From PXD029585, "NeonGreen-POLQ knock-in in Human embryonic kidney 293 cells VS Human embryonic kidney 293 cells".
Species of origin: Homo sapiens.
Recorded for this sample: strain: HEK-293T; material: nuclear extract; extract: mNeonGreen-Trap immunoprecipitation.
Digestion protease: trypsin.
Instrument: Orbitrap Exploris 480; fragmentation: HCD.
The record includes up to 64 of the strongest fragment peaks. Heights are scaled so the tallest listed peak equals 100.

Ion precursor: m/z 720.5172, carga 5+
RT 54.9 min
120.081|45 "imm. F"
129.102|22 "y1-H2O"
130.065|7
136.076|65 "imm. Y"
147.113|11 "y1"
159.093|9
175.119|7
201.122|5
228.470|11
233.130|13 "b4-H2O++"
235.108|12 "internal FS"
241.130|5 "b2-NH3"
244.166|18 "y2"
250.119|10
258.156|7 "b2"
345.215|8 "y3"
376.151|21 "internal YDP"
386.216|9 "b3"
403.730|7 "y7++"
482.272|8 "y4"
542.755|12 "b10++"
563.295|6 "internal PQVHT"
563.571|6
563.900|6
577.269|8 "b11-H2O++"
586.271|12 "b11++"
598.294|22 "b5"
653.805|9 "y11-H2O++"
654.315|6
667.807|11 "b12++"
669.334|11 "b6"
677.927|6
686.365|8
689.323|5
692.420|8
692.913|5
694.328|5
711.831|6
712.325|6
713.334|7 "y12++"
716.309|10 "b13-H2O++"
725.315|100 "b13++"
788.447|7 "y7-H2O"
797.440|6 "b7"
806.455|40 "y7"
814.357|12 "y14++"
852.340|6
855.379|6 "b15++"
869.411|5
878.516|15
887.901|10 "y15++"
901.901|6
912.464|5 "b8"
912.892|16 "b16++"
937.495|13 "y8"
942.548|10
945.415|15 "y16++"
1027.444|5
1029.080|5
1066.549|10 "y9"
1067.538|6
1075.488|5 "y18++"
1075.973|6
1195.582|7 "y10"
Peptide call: TRQPDAKDGDSYDPYDFSDTEEEMPQVHTPK - 0.99
Monoisotopic mass: 3597.5478 Da
Precursor error: +0.5 ppm
Matched intensity: 77%
Bonds covered: 22 of 30
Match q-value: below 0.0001
Protein match: DNA replication licensing factor MCM3 (MCM3, P25205)
Location: 694-724
Organism: Homo sapiens
Order not fixed by the main ion series: T1-R2, P4-D5, G9-D10, P14-Y15, S18-D19, T20-E21, P25-V27